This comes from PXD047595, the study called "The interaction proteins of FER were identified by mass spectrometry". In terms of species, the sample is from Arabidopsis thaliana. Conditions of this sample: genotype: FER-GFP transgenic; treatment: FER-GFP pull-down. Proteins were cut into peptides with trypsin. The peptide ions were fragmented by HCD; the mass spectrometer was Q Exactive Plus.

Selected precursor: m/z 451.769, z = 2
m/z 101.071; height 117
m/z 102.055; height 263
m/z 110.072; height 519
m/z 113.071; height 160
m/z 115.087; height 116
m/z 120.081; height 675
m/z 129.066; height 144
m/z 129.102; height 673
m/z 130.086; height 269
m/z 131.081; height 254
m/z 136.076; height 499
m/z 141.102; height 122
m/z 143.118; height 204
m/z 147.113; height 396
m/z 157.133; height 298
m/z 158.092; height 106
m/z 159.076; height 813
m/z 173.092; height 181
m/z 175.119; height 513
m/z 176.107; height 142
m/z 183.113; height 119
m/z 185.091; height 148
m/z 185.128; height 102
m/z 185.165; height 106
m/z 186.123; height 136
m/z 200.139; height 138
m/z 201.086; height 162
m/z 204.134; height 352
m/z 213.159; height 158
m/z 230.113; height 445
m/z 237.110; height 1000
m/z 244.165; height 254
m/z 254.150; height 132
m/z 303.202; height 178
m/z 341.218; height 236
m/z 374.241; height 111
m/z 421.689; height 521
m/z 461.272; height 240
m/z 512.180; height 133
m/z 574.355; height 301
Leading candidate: TGAVLSAVGK 99%
PTMs: none | Calculated monoisotopic mass: 901.5233 Da | Bonds covered: 8 of 9 | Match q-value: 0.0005 | Protein: Outer envelope pore protein 16-1, chloroplastic (OEP161, Q9ZV24) | Position in protein: 110-119 | Protein's organism: Arabidopsis thaliana | Precursor neutral mass: 901.523 Da | Peptide ends: one end was not made by the enzyme | Residues whose order the peaks leave open: T1-G2
Peak labels:
mz,ion
147.113,y1
204.134,y2
303.202,y3
374.241,y4
461.272,y5
574.355,y6
159.076,b2
230.113,b3
129.102,y1-H2O
130.086,y1-NH3
186.123,y2-H2O
131.081,a2
341.218,int. GAVL